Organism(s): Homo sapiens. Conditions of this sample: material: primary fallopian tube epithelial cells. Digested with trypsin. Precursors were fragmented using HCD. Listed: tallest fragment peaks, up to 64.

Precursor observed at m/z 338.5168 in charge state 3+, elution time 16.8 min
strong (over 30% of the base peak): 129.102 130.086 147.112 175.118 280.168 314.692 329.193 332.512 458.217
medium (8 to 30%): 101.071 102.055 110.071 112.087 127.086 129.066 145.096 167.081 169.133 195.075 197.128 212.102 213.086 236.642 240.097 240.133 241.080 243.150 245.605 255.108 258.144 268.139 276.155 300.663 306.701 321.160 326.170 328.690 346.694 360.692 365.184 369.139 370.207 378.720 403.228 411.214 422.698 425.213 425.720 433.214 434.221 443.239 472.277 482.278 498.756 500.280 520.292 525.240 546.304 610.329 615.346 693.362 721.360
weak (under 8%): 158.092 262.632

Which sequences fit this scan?
QEQRPVEK (prob. 99%)

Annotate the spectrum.
101.071: a1 | 102.055: imm(E) | 112.087: imm(R-NH3) | 129.102: y1-H2O | 130.086: y1-NH3 | 147.112: y1 | 236.642: y4++ | 240.097: b2-H2O | 241.080: b2-NH3 | 258.144: y2-H2O | 262.632: b4-H2O++ | 276.155: y2 | 314.692: y5++ | 326.170: internal-PVE | 332.512: parent-H2O+++ | 360.692: b6-H2O++ | 369.139: b3-NH3 | 370.207: y6-NH3++ | 378.720: y6++ | 425.213: b7-H2O++ | 434.221: b7++ | 443.239: y7++ | 472.277: y4 | 525.240: b4-NH3 | 721.360: b6-NH3

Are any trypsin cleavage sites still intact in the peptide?
No missed sites.